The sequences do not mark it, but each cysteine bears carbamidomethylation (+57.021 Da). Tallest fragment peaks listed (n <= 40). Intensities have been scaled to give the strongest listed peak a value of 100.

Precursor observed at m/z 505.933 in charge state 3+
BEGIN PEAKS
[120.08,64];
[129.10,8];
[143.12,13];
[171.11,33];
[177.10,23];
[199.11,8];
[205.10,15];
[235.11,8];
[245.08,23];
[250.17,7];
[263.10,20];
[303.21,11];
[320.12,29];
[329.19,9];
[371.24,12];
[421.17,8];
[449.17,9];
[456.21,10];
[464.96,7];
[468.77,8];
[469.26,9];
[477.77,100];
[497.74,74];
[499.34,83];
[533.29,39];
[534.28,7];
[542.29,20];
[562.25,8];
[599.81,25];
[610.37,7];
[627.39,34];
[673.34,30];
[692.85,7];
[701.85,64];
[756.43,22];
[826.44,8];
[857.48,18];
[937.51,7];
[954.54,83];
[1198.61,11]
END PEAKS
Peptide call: LGFDEPTEQPVRK
Assignment confidence: very strong, 99%
Alternatives: none
Mods: none
Elemental formula: C67H106N18O22
Matched intensity: 87%
From protein: Jupiter microtubule associated homolog 1 (JPT1, Q9UK76)
Organism: Homo sapiens
Neutral mass: 1514.777 Da
Order taken from the database: P10-V11, R12-K13
Fragment matches:
303.21 → y2
499.34 → y4
250.17 → y4^2+
627.39 → y5
756.43 → y6
857.48 → y7
954.54 → y8
477.77 → y8^2+
542.29 → y9^2+
1198.61 → y10
599.81 → y10^2+
673.34 → y11^2+
701.85 → y12^2+
171.11 → b2
562.25 → b5
129.10 → y1-H2O
610.37 → y5-NH3
937.51 → y8-NH3
468.77 → y8-H2O^2+
469.26 → y8-NH3^2+
533.29 → y9-H2O^2+
692.85 → y12-H2O^2+
143.12 → a2
177.10 → int. GF-CO
199.11 → int. PT
205.10 → int. GF
235.11 → int. FD-CO
245.08 → int. DE
263.10 → int. FD
320.12 → int. GFD
449.17 → int. GFDE
456.21 → int. PTEQ
120.08 → Imm-F

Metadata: Sample: Homo sapiens. The experiment used HCD for fragmentation.